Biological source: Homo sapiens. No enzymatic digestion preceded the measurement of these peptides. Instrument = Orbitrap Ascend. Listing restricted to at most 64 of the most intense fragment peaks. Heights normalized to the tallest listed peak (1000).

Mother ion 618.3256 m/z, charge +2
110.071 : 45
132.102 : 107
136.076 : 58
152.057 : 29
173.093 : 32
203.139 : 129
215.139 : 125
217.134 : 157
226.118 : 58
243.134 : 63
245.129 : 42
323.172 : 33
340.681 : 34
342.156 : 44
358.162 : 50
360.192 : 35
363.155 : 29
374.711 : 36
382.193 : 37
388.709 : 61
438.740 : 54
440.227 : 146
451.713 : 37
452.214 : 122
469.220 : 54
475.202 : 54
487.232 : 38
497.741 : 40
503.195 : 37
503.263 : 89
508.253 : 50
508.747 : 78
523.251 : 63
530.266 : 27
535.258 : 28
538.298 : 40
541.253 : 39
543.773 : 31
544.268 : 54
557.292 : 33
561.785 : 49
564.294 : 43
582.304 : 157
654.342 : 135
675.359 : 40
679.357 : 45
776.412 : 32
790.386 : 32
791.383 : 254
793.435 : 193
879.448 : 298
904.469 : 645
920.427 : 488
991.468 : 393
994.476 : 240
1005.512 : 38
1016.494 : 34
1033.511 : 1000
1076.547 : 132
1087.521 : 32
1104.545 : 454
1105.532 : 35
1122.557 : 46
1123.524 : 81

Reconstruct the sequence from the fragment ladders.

The neutral mass of the precursor (m/z 618.3256, 2+) is 1234.637 Da.

y ladder from the C-terminus, baseline water + proton = 19.018:
y1 132.102: +113.084 = L/I
y2 203.139: +71.037 = A
y 557.292: +354.153 = residues not identified by this step
y 654.342: +97.050 = P
y 1122.557: +468.215 = residues not identified by this step
The last y ion falls 113.09 short of MH+, which corresponds to L/I

b series | from N-terminus | start H+ (1.007):
b 582.304: +581.297 = residues not identified by this step
b 679.357: +97.053 = P
b 776.412: +97.055 = P
b 904.469: +128.057 = Q
b 1033.511: +129.042 = E
b 1104.545: +71.034 = A
Between the last b ion and the whole peptide (MH+ - H2O): 113.09 = L/I

That gives L{468.215}PPQEAL; these steps do not settle the rest. Any L could be I.

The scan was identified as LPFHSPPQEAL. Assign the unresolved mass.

- PFHS: calculated 468.212, observed 468.215
Whole peptide: calculated 1234.635 Da, measured 1234.637.

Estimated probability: 0.99
Peak assignments: immonium H (110.071), y1 (132.102), y2 (203.139), int(PF-CO) (217.134), int(PQ) (226.118), int(PF) (245.129), int(PPQ) (323.172), b7++ (388.709), int(PPQE) (452.214), int(PFHS) (469.220), b9-H2O++ (508.253), b9-NH3++ (508.747), int(PPQEA) (523.251), b10-H2O++ (543.773), b10-NH3++ (544.268), y5 (557.292), y10++ (561.785), b5-H2O (564.294), b5 (582.304), y6 (654.342), b6 (679.357), b7 (776.412), b8 (904.469), a9 (1005.512), b9 (1033.511), a10 (1076.547), b10-NH3 (1087.521), b10 (1104.545), y10-NH3 (1105.532), y10 (1122.557)
Likely interfering peptide: IEDPQIQAHW (2+), giving b2 (243.134), y2 (342.156), b3 (358.162), y4 (541.253), y7 (879.448), y8 (994.476), y9 (1123.524)